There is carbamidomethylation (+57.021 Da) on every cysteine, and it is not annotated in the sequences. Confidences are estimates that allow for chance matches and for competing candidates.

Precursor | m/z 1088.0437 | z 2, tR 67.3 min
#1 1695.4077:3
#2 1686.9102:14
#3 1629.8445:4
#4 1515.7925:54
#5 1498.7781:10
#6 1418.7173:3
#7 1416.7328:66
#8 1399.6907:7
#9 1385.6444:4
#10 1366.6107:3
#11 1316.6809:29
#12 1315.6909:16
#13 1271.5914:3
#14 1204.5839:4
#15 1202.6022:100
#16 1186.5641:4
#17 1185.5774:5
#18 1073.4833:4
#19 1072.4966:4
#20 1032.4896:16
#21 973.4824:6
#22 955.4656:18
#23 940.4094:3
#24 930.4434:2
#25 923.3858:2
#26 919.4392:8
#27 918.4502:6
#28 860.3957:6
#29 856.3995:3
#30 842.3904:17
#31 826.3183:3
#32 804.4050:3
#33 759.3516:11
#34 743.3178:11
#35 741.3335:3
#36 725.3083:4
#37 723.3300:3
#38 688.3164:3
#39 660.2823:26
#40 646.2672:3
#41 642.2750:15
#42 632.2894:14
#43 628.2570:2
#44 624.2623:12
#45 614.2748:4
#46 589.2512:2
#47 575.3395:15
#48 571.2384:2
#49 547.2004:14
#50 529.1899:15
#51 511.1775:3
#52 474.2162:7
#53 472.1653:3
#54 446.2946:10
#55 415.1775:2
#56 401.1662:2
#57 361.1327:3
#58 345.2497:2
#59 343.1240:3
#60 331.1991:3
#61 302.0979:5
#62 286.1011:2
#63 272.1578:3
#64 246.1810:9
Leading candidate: ADDSTGIVTILGNNNDETVVK
Reliability: high, 99%
Mods: none; Elemental formula: C90H151N25O37; Theoretical neutral mass: 2174.0703 Da; Explained intensity: 75%; Backbone bonds with an ion: 13 of 20; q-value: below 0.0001; Protein match: ER membrane protein complex subunit 1 (SMACR_01299, A0A8S8ZUR7); Protein positions: 549-569; Taxon: Sordaria macrospora; Residues whose order the peaks leave open: A1-D3, S4-G6, L11-G12, N15-D16, V20-K21
Peak annotations: {"246.18": "y2", "272.16": "internal TGI", "302.10": "b3", "345.25": "y3", "361.13": "internal DSTG", "446.29": "y4", "472.17": "b5-H2O", "529.19": "b6-H2O", "547.20": "b6", "575.34": "y5", "632.29": "a7", "642.28": "b7-H2O", "660.28": "b7", "741.33": "b8-H2O", "759.35": "b8", "804.41": "y7", "842.39": "b9-H2O", "860.40": "b9", "918.45": "y8", "955.47": "b10-H2O", "973.48": "b10", "1032.49": "y9", "1072.50": "y10-NH3", "1185.58": "y11-NH3", "1202.60": "y11", "1315.69": "y12", "1399.69": "y13-NH3", "1416.73": "y13", "1498.78": "y14-NH3", "1515.79": "y14"}

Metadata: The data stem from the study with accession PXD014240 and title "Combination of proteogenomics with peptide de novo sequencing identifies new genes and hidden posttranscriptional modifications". Sampled organism(s): Sordaria macrospora. The sample: strain: R19027 (wild type); genotype: wild type; genome: PRJNA391581; material: mycelium; time: 7 days; medium: BMM liquid medium; method: trypsin digestion, pH 8. For digestion, trypsin was used.